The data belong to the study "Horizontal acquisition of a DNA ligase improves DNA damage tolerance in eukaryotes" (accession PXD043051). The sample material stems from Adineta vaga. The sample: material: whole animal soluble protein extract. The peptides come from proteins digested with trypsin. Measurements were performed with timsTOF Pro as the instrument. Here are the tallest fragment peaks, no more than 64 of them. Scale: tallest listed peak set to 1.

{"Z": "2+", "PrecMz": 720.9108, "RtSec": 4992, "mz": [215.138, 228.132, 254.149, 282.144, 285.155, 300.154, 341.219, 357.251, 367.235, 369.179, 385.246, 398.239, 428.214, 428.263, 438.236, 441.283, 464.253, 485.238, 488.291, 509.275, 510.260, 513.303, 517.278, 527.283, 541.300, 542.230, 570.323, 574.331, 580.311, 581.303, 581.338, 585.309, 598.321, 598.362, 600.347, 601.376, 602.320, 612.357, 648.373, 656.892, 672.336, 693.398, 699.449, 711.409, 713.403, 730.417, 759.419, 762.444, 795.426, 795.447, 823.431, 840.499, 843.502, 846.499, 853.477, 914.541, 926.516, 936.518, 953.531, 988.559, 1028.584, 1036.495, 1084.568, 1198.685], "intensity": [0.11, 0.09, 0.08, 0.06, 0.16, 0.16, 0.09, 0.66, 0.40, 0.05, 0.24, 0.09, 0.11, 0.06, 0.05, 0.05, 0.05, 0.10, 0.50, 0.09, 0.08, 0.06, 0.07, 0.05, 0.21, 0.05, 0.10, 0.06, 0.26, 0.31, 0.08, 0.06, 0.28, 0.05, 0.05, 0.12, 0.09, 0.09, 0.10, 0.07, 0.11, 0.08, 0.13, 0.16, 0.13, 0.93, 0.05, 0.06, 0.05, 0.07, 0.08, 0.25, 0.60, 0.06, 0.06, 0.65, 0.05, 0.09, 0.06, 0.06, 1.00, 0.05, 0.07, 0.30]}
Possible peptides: not identified
Observed mass: 1439.807 Da